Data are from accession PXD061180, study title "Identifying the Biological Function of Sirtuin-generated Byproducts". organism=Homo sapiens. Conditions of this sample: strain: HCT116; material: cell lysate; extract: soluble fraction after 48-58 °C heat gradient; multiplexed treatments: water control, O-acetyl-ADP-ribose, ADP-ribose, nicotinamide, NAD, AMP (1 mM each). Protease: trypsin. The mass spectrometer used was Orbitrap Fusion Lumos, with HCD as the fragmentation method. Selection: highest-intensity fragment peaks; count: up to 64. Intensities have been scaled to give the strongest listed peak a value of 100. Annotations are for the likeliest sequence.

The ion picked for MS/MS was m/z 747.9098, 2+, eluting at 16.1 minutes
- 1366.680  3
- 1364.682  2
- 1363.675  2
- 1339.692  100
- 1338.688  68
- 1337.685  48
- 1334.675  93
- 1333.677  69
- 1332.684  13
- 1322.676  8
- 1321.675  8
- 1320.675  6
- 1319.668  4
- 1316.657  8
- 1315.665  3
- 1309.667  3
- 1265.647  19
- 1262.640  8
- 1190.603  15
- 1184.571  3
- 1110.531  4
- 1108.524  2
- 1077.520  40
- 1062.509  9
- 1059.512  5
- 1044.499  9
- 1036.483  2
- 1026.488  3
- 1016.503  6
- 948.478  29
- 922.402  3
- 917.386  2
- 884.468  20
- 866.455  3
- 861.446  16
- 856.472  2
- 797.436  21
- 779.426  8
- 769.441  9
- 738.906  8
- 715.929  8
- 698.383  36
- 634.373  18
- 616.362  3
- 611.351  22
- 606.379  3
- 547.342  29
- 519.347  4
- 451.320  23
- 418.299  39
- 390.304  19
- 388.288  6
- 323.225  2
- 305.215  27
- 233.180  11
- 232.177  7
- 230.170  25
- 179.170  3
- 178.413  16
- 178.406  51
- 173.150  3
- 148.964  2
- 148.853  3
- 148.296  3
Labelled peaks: 451.320 y1, 611.351 y2, 698.383 y3, 861.446 y4, 948.478 y5, 1077.520 y6, 418.299 b1, 547.342 b2, 634.373 b3, 797.436 b4, 884.468 b5, 1044.499 b6, 1059.512 y6-H2O, 616.362 b3-H2O, 779.426 b4-H2O, 866.455 b5-H2O, 1026.488 b6-H2O, 390.304 a1, 519.347 a2, 606.379 a3, 769.441 a4, 856.472 a5, 1016.503 a6, 738.906 precursor-H2O++, 305.215 intact tag
Shortlist: {"(tmtpro)-IESYSC(cam)K(tmtpro)": 0.99}
Calculated mass: 1493.8045 Da
Mass error: +0.4 ppm
Cleavages seen: 6 of 6
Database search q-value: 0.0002
Source protein: Repressor of RNA polymerase III transcription MAF1 homolog (MAF1, Q9H063)
Organism: Homo sapiens
Precursor neutral mass: 1493.805 Da
Order taken from the database: none